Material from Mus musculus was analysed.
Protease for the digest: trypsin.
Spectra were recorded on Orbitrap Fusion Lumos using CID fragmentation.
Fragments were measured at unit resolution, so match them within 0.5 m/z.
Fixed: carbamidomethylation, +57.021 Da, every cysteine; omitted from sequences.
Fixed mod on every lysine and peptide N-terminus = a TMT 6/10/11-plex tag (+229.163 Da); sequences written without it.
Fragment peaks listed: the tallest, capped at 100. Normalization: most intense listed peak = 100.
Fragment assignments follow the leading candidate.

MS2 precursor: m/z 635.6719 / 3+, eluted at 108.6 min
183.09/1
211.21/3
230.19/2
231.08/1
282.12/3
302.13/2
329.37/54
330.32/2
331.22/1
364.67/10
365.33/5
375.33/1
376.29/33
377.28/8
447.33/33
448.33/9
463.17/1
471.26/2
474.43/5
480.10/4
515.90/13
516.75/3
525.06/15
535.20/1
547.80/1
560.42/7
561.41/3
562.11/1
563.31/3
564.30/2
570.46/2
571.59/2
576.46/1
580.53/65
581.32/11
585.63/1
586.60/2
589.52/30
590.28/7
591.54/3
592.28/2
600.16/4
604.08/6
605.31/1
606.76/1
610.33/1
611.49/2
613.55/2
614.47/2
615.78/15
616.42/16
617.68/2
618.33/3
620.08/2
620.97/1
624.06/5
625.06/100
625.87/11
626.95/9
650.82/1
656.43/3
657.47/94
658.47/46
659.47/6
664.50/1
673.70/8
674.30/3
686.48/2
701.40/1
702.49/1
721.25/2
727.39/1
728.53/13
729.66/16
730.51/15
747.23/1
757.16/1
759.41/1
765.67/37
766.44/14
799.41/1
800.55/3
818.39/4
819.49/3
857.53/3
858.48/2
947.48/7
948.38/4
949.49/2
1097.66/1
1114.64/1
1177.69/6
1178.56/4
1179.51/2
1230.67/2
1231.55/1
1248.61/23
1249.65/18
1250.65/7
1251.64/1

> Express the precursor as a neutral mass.
Subtract 1.00728 from the m/z and multiply the result by 3: 1903.994 Da.

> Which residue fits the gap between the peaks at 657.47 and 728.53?
Gap of 71.06 observed, consistent with residue mass 71.04 for alanine (A).

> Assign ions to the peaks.
- y1, 376.29
- y2, 447.33
- y3, 560.42
- y4, 657.47
- y4^2+, 329.37
- y5, 728.53
- y5^2+, 364.67
- y6, 857.53
- y7^2+, 480.10
- b3, 563.31
- b6, 818.39
- b7, 947.48
- b7^2+, 474.43
- b8^2+, 525.06
- b9, 1177.69
- b9^2+, 589.52
- b10, 1248.61
- b10^2+, 625.06
- b11^2+, 673.70
- b12^2+, 729.66
- b13^2+, 765.67
- b8-H2O^2+, 515.90
- b10-H2O^2+, 615.78
- y1 iso1, 377.28
- y2 iso1, 448.33
- y3 iso1, 561.41
- y4 iso1, 658.47
- y6 iso1, 858.48
- b7 iso1, 948.38
- b9 iso1, 1178.56
- b10 iso1, 1249.65

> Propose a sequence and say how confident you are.
DMSPSAETEAPLAK (confidence 99%)

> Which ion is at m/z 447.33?
The signal at m/z 447.33 is annotated y2: the last 2 residues (AK), charge 1+.

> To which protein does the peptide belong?
Microtubule-associated protein 4 (Map4, P27546), residues 515 to 528.

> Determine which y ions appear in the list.
y1, y2, y3, y4, y5, y6 and y7.